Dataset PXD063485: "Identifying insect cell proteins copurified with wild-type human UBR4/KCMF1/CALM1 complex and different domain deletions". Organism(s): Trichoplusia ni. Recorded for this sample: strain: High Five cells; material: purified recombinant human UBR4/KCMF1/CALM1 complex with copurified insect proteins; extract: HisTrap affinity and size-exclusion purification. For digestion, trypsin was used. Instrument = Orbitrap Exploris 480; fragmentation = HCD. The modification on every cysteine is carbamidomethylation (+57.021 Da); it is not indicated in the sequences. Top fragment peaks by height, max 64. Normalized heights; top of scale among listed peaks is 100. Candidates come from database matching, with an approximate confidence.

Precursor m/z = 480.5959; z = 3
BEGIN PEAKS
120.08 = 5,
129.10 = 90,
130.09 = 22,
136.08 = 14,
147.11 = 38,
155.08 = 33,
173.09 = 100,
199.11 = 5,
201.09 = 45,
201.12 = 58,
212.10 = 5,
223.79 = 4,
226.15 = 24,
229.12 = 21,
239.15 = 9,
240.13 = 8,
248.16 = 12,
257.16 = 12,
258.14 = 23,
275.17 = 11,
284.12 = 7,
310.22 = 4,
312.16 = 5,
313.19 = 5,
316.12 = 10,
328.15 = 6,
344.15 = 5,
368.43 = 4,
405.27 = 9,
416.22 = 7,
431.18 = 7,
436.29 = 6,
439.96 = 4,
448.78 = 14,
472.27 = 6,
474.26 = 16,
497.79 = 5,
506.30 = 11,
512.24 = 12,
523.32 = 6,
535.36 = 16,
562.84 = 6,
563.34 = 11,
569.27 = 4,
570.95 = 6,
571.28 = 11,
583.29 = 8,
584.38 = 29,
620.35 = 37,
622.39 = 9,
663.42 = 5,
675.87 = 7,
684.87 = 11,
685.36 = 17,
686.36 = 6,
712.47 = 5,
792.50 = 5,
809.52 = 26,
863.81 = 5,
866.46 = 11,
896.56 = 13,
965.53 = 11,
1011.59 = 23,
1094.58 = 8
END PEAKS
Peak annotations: 173.09 is a2+; 129.10 is y1-H2O+; 201.12 is int. DI-CO; 201.09 is b2+; 147.11 is y1+; 620.35 is y11++; 584.38 is y5+; 809.52 is y7+; 226.15 is int. PK; 1011.59 is y9+; 258.14 is y2-NH3+; 130.09 is y1-NH3+; 229.12 is int. DI; 535.36 is int. PKPIV; 448.78 is y8++; 896.56 is y8+; 257.16 is y2-H2O+; 275.17 is y2+; 506.30 is y9++; 684.87 is y12++; 316.12 is b3+; 405.27 is y7++; 675.87 is y12-H2O++; 431.18 is int. DIDS; 436.29 is int. PKPI; 562.84 is y10++; 344.15 is int. DID; 712.47 is y6+; 663.42 is int. PKPIVQ; 792.50 is y7-NH3+; 313.19 is int. SPK; 497.79 is y9-NH3++
Suggested sequence: AEDIDSPKPIVQK (secure)
Mods: none | Theoretical neutral mass: 1438.7668 Da | Bond coverage: 10 of 12 | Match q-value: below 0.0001 | Protein match: Death-inducer obliterator 1 (LOC113501928, A0A7E5WEA6) | Protein's organism: Trichoplusia ni | Observed mass: 1438.766 Da | Order not fixed by the main ion series: P9-V11